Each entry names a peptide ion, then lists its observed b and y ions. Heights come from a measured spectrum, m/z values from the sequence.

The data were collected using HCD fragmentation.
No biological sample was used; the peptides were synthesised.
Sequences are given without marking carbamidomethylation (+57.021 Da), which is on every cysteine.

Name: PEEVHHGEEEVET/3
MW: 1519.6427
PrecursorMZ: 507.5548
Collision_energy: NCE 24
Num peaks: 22
120.066 53 y(1)
227.103 5 b(2)
249.108 6 y(2)
296.640 1 b(5)²⁺
348.177 1 y(3)
356.145 3 b(3)
365.169 2 b(6)²⁺
393.680 1 b(7)²⁺
455.214 2 b(4)
458.201 3 b(8)²⁺
465.196 1 y(8)²⁺
522.723 10 b(9)²⁺
587.244 100 b(10)²⁺
592.273 3 b(5)
636.778 53 b(11)²⁺
701.299 40 b(12)²⁺
729.331 2 b(6)
786.353 1 b(7)
915.396 1 b(8)
1044.438 1 b(9)
1173.481 4 b(10)
1272.549 1 b(11)

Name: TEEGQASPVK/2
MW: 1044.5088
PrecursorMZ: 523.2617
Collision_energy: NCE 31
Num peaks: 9
147.113 19 y(1)
231.098 75 b(2)
343.234 28 y(3)
360.140 9 b(3)
430.266 19 y(4)
501.303 14 y(5)
629.362 8 y(6)
686.383 38 y(7)
815.426 100 y(8)

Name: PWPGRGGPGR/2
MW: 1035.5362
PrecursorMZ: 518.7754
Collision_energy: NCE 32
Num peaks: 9
175.119 64 y(1)
284.139 70 b(2)
377.209 100 y(8)²⁺
443.236 19 y(5)
470.249 35 y(9)²⁺
594.315 8 b(5)
708.358 14 b(7)
753.411 52 y(8)
862.432 19 b(9)